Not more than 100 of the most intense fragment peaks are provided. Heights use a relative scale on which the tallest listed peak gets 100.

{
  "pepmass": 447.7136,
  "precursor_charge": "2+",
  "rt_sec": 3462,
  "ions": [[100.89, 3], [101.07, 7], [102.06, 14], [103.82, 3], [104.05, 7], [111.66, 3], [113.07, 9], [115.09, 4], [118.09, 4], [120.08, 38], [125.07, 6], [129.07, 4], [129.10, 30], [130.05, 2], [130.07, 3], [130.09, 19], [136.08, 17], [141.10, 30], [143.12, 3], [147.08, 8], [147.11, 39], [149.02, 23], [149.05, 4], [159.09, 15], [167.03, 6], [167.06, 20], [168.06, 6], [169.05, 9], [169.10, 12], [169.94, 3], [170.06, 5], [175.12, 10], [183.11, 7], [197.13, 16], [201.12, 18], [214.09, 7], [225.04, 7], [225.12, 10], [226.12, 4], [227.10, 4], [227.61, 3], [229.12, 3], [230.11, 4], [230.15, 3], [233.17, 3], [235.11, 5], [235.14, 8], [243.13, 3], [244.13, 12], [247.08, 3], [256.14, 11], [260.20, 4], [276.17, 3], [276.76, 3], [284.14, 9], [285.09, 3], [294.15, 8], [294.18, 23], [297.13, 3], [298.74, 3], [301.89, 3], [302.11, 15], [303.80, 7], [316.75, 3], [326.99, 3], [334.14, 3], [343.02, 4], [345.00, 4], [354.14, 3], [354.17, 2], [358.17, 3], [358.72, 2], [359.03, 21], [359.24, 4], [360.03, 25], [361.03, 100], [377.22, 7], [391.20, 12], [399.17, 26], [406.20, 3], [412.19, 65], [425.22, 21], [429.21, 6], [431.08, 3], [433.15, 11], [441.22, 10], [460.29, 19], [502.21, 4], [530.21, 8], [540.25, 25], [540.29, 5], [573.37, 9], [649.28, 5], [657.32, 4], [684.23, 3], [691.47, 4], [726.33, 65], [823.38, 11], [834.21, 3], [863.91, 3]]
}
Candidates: {"APWDMFK": "99%"}
Chemical formula: C43H59N9O10S | Intensity explained: 41% | Cleavages seen: 6 of 6 | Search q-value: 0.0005
Peak annotations: 147.11 y1; 294.18 y2; 425.22 y3; 540.25 y4; 726.33 y5; 823.38 y6; 412.19 y6++; 169.10 b2; 129.10 y1-H2O; 130.09 y1-NH3; 276.17 y2-H2O; 141.10 a2; 399.17 int(PWD); 433.15 int(WDM); 530.21 int(PWDM); 104.05 imm(M); 120.08 imm(F); 159.09 imm(W)

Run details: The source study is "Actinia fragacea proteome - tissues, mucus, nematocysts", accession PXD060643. The sample was sourced from Actinia fragacea. Experimental condition: extract: SDT buffer protein extract, trypsin digest. Protein digestion was performed with trypsin. Peptides were fragmented with HCD and the spectra were recorded on Q Exactive HF.